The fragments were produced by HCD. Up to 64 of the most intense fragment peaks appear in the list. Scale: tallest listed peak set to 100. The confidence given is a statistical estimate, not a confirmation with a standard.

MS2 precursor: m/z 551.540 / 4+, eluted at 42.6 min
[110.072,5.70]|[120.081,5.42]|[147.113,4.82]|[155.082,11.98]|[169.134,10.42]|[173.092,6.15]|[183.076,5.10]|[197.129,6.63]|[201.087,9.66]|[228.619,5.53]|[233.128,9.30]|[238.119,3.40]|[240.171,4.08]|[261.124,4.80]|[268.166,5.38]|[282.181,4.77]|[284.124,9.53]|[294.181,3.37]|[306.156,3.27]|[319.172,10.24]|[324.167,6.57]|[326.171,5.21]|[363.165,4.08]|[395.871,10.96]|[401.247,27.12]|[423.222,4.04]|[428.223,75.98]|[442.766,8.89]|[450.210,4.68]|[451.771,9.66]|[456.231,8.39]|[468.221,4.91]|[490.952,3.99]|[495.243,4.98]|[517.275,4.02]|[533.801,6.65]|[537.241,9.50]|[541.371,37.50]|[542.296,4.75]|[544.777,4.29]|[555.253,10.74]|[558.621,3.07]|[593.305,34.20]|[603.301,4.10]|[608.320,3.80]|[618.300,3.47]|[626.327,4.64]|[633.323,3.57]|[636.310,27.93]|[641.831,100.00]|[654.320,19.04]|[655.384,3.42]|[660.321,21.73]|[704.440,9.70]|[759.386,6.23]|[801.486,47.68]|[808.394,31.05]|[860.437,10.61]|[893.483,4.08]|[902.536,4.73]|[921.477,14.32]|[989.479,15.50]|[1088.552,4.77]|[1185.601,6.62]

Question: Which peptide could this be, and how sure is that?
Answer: SVHSGSVPGLPPVETVGFHGSR [fairly high, 90%]

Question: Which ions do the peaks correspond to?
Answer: 110.07 is immonium H; 120.08 is immonium F; 155.08 is int PG; 169.13 is int VP-CO; 197.13 is int VP; 228.62 is y4++; 268.17 is int PGL; 294.18 is int PPV; 306.16 is b3-H2O; 319.17 is y3; 324.17 is b3; 326.17 is int PVE; 395.87 is y11+++; 423.22 is int PPVE; 428.22 is y12+++; 450.21 is b5-H2O; 456.23 is y4; 468.22 is b5; 495.24 is y9++; 517.28 is y15+++; 537.24 is b6-H2O; 544.78 is y10++; 555.25 is b6; 593.31 is y11++; 603.30 is y5; 626.33 is a7; 633.32 is y12-NH3++; 636.31 is b7-H2O; 641.83 is y12++; 654.32 is b7; 660.32 is y6; 759.39 is y7; 808.39 is b9; 860.44 is y8; 893.48 is a10; 921.48 is b10; 989.48 is y9; 1088.55 is y10; 1185.60 is y11